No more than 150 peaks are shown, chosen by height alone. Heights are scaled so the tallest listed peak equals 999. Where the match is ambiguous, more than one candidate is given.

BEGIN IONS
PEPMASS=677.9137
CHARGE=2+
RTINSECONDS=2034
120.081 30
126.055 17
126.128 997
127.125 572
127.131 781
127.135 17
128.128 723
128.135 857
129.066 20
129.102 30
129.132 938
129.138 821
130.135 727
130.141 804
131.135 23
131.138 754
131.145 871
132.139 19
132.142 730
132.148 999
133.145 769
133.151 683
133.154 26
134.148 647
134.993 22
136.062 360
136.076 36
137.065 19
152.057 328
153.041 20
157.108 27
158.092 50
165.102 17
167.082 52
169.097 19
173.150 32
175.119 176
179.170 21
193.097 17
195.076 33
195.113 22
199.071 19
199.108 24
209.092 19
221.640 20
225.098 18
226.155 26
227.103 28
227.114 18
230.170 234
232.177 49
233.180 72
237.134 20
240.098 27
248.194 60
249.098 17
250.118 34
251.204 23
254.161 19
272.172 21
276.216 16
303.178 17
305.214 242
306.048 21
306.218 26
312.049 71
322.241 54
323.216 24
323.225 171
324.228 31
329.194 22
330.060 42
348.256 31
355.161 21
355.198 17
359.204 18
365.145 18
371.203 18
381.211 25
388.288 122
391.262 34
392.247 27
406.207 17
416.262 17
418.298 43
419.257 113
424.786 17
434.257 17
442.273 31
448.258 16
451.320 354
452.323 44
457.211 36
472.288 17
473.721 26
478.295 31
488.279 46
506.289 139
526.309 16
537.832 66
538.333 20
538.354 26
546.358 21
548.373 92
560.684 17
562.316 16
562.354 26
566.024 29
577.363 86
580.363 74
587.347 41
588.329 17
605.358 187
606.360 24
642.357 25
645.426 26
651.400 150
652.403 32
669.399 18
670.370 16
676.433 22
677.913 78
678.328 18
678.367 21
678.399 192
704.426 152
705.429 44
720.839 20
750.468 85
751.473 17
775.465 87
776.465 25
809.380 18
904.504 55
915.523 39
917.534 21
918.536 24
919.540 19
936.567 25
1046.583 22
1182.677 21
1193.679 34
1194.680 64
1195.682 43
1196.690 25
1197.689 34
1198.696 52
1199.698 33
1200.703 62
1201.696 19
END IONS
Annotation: 451.32 = y1 +K(tmtpro), 580.36 = y2 +E, 651.40 = y3 +A, 750.47 = y4 +V, 936.57 = y6 +SV, 419.26 = b1 +(tmtpro)-N, 506.29 = b2 +S, 605.36 = b3 +V, 704.43 = b4 +V, 775.47 = b5 +A, 904.50 = b6 +E, 562.35 = y2-18, 416.26 = y5-18^2, 488.28 = b2-18, 587.35 = b3-18, 588.33 = b3-17, 391.26 = a1, 478.30 = a2, 577.36 = a3, 676.43 = a4, 669.40 = prec-17^2, 677.91 = prec^2, 305.21 = whole tag, 126.13 = reporter, 127.13 = reporter, 127.13 = reporter, 127.14 = reporter, 128.13 = reporter, 128.14 = reporter, 129.13 = reporter, 129.14 = reporter, 130.14 = reporter, 130.14 = reporter, 131.14 = reporter, 131.14 = reporter, 131.15 = reporter, 132.14 = reporter, 132.14 = reporter, 132.15 = reporter, 133.15 = reporter, 133.15 = reporter, 133.15 = reporter, 134.15 = reporter, 306.22 = whole tag 13C, 452.32 = y1 13C, 606.36 = b3 13C, 652.40 = y3 13C, 705.43 = b4 13C, 751.47 = y4 13C, 776.47 = b5 13C
Assignment: (tmtpro)-NSVVAEK(tmtpro)
Chance of being right: 99%
Molecular formula: C47[13C]14H105N11[15N]4O18 | Calculated monoisotopic mass: 1353.8113 Da | Precursor mass error: +1.1 ppm | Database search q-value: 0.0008 | Organism: Mus musculus

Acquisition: Source species: Mus musculus. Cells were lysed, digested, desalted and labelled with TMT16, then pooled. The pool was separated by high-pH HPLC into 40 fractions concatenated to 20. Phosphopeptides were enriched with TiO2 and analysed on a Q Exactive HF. Sample details: run type: fraction series; material: leukemia cells from xenograft; health: CRLF2-rearranged Ph-like B-cell acute lymphoblastic leukemia; treatment: ruxolitinib in vivo; extract: TiO2 phosphopeptide enrichment; mixed channels: ruxolitinib 0, 3, 7, 28, 56 days in two xenograft models; fraction: 15. The peptides come from proteins digested with trypsin. Instrument and fragmentation method: Q Exactive HF, HCD.